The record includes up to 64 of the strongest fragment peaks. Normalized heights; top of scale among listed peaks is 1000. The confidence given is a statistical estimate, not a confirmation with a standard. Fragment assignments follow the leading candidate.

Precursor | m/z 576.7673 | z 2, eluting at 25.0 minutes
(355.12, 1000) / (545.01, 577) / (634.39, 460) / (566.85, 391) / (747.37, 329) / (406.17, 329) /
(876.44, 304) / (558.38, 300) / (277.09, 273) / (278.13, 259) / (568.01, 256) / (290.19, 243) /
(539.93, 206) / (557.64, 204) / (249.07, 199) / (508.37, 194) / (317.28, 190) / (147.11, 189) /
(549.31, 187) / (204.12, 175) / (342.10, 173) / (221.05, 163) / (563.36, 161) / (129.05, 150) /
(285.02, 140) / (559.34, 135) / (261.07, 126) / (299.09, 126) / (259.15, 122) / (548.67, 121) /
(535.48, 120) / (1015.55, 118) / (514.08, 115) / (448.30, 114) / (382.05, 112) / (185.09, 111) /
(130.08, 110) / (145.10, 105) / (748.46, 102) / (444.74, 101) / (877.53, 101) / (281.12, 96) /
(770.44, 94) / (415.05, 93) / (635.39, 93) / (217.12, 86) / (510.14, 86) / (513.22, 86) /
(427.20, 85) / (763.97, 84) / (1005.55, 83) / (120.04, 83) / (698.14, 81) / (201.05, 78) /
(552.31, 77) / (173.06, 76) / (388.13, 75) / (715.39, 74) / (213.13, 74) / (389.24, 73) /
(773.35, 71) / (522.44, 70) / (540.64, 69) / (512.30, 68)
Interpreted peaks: {"y1": 147.11, "y2": 278.13, "y4": 448.30, "y5": 563.36, "y6": 634.39, "y7": 747.37, "y8": 876.44, "y9": 1005.55, "b2": 277.09, "b3": 406.17, "y1-18": 129.05, "b2-18": 259.15, "b3-18": 388.13, "a1": 120.04, "a2": 249.07, "y6 13C": 635.39, "y7 13C": 748.46, "y8 13C": 877.53}
Possible sequences:
#1 M(ox)EEIADGIMK: 0.99
Theoretical neutral mass: 1151.5202 Da; Matched intensity: 32%; Source protein: UDP-N-acetylmuramoyl-tripeptide--D-alanyl-D-alanine ligase (murF, B8I6H0); Protein positions: 448-457; Protein's organism: Ruminiclostridium cellulolyticum; Residues whose order the peaks leave open: G7-I8

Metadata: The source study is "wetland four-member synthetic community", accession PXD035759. Conditions of this sample: organism: Ruminiclostridium cellulolyticum + Desulfovibrio vulgaris + Methanospirillum hungatei + Methanosaeta concilii; strain: H10 + Hildenborough + JF-1 + GP6; material: cells (quad-culture cell pellet); medium: modified VM medium with 10 g/L cellulose. Digestion enzyme: trypsin. For these measurements the instrument was LTQ Orbitrap Elite and fragmentation was done by HCD. Fragment tolerance: 0.5 m/z.